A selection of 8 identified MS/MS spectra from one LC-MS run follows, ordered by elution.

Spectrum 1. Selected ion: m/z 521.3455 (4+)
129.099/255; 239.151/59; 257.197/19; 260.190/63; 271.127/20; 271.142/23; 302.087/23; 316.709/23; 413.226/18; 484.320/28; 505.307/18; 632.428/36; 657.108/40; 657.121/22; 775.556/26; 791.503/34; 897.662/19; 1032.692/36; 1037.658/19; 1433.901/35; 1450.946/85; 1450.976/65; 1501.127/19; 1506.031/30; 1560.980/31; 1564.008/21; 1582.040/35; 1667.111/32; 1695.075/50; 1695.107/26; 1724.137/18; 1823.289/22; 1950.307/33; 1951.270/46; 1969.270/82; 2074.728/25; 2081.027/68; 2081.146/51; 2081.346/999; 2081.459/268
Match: VIRKKLVRKTLDMIKKI, very likely
Explained intensity: 15%
Protein: Endoplasmin (HSP90B1, P14625)
Residues the ladder does not order: V1-D12
Explained peaks: {"y2": 260.190, "y5²⁺": 316.709, "b12³⁺": 484.320, "y5": 632.428, "b13²⁺": 791.503, "b12-NH3": 1433.901, "b12": 1450.946, "b13-H2O": 1564.008, "b14": 1695.075, "b16": 1951.270}

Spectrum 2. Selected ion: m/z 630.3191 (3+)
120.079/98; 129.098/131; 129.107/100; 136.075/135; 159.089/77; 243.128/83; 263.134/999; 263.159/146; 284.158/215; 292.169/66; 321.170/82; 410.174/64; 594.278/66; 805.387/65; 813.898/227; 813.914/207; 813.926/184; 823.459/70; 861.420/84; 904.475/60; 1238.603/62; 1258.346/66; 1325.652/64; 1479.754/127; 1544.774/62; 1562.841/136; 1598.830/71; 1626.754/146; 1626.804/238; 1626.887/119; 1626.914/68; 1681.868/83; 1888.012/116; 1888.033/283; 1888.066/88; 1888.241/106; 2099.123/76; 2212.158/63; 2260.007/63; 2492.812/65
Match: STLEYKTTKADIQM[+15.9949]PF, very likely
Explained intensity: 45%
Protein: CD166 antigen (ALCAM, Q13740)
Residues the ladder does not order: S1-Y5, K6-D11, I12-Q13, P15-F16
Explained peaks: {"imm. F": 120.079, "imm. Y": 136.075, "int LE": 243.128, "y2": 263.134, "b3-H2O": 284.158, "y3": 410.174, "b5": 594.278, "b7-H2O": 805.387, "b14²⁺": 813.898, "b11": 1238.603, "b13": 1479.754, "b14": 1626.804}

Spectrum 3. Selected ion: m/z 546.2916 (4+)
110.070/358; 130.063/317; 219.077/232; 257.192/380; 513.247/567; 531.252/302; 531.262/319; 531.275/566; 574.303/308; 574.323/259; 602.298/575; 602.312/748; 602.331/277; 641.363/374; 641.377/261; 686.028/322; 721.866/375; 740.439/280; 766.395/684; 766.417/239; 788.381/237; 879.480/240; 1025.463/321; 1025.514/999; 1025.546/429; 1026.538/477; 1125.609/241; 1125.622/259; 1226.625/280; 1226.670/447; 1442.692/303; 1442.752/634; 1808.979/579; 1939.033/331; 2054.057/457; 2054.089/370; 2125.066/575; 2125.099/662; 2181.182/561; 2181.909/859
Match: GKPVTTGVSETVFLPREDHL, very likely
Explained intensity: 31%
Protein: HLA class II histocompatibility antigen, DR alpha chain (HLA-DRA, P01903)
Residues the ladder does not order: K2-G7, S9-E10, P15-R16, E17-L20
Explained peaks: {"imm. H": 110.070, "y4": 513.247, "b7": 641.363, "y12²⁺": 721.866, "b8": 740.439, "y6": 766.395, "y7": 879.480, "y8": 1026.538, "y9": 1125.609, "y10": 1226.670, "y12": 1442.752, "y19": 2125.099}

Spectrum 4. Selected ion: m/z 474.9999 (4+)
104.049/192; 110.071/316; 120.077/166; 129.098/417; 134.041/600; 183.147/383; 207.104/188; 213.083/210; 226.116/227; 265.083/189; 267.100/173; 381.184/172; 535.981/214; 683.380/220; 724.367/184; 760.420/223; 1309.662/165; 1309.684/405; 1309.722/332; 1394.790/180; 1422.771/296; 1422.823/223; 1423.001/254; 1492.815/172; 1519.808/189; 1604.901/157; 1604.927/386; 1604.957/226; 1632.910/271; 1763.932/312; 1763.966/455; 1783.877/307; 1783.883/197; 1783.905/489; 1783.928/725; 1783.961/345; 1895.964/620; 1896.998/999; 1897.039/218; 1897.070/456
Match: LPDKTLQFVKDHPLMD, very likely
Explained intensity: 41%
Protein: Semaphorin-4D (SEMA4D, Q92854)
Residues the ladder does not order: P2-H12
Explained peaks: {"imm. H": 110.071, "y1": 134.041, "a2": 183.147, "y2": 265.083, "int KDH": 381.184, "int PDKTLQ": 683.380, "b13²⁺": 760.420, "a12": 1394.790, "b12": 1422.771, "b13": 1519.808, "a14": 1604.901, "b14": 1632.910, "b15": 1763.966, "y15": 1783.905, "precursor": 1896.998}

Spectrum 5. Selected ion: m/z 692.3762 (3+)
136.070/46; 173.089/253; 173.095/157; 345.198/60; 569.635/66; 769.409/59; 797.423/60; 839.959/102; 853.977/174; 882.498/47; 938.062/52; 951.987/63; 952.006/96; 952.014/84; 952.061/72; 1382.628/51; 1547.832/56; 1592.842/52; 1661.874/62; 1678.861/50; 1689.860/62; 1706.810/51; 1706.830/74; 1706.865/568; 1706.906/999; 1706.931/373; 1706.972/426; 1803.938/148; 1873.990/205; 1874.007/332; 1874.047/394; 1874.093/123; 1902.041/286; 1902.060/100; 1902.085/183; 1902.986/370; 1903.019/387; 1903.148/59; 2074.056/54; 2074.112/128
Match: WRKYYINVCRPLNPVPG, very likely
Explained intensity: 31%
Protein: Cation-independent mannose-6-phosphate receptor (IGF2R, P11717)
Residues the ladder does not order: W1-Y5, I6-L12, P16-G17
Explained peaks: {"y2": 173.095, "a5": 769.409, "b5": 797.423, "b13²⁺": 853.977, "b15²⁺": 952.014, "b12": 1592.842, "b13-NH3": 1689.860, "b13": 1706.906, "b14": 1803.938, "b15": 1903.019}

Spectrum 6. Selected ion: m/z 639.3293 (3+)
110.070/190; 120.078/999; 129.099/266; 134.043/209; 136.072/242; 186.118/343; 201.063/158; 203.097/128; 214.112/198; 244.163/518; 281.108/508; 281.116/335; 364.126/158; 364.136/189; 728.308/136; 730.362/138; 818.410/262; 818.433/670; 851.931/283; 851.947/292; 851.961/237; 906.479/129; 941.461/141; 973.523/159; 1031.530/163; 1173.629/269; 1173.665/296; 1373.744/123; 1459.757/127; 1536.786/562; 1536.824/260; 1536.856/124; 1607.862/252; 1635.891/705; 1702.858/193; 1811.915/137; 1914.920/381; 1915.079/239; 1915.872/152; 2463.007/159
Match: KDIFKANKEVPCYVFD, very likely
Explained intensity: 39%
Protein: Cation-independent mannose-6-phosphate receptor (IGF2R, P11717)
Residues the ladder does not order: K1-V10, P11-C12
Explained peaks: {"imm. F": 120.078, "y1": 134.043, "y2": 281.116, "int PCY": 364.136, "b14²⁺": 818.433, "b10": 1173.665, "b12": 1373.744, "b13": 1536.786, "a14": 1607.862, "b14": 1635.891}

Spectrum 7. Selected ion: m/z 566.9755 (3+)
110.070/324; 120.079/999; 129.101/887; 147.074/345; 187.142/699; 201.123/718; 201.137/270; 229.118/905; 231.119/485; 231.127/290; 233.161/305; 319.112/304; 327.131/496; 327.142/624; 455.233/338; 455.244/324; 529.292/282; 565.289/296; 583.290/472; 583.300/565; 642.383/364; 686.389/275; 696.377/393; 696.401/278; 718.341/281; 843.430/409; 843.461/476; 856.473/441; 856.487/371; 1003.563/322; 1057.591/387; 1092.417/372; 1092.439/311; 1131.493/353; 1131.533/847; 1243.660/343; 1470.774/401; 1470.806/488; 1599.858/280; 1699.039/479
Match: VEVKSVVDFIQKHGN, near certain
Explained intensity: 45%
Protein: Carboxypeptidase A4 (CPA4, Q9UI42)
Residues the ladder does not order: S5-V6, V7-D8, H13-N15
Explained peaks: {"imm. H": 110.070, "imm. F": 120.079, "a2": 201.123, "b2": 229.118, "y3": 327.142, "y4": 455.233, "y9²⁺": 529.292, "y5": 583.290, "b6": 642.383, "y12²⁺": 686.389, "y6": 696.377, "y7": 843.461, "b8": 856.473, "b9": 1003.563, "y11": 1243.660, "y13": 1470.806, "y14": 1599.858}

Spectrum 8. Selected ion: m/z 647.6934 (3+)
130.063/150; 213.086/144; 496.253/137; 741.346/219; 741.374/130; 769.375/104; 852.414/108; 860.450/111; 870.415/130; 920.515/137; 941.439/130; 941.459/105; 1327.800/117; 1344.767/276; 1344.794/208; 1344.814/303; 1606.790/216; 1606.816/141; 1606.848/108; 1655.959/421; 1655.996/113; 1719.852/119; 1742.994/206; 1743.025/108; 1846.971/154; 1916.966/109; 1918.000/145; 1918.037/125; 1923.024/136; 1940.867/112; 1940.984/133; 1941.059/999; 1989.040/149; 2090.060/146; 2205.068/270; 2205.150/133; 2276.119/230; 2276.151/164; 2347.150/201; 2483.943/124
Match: TPSPDVPLTIMKRKLMN, very likely
Explained intensity: 29%
Protein: Legumain (LGMN, Q99538)
Residues the ladder does not order: T1-P2, P4-V6, P7-I10, M11-N17
Explained peaks: {"y7": 920.515, "y11-NH3": 1327.800, "y11": 1344.794, "y14": 1655.959, "y15": 1742.994, "precursor": 1941.059}

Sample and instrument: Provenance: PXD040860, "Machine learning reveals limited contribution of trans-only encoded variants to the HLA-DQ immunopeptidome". The sample derives from Homo sapiens. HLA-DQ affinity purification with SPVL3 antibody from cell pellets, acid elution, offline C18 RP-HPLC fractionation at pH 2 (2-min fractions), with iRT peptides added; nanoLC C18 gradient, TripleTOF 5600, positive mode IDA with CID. Conditions of this sample: run type: fraction series; strain: IHW09060; material: HLA-homozygous B lymphoblastoid cells; medium: RPMI with 15% fetal bovine serum and sodium pyruvate; extract: HLA-DQ-bound peptides (SPVL3 antibody affinity eluate); fraction: RP-HPLC fraction 22. The samples were not digested with a protease. The instrument used was TripleTOF 5600.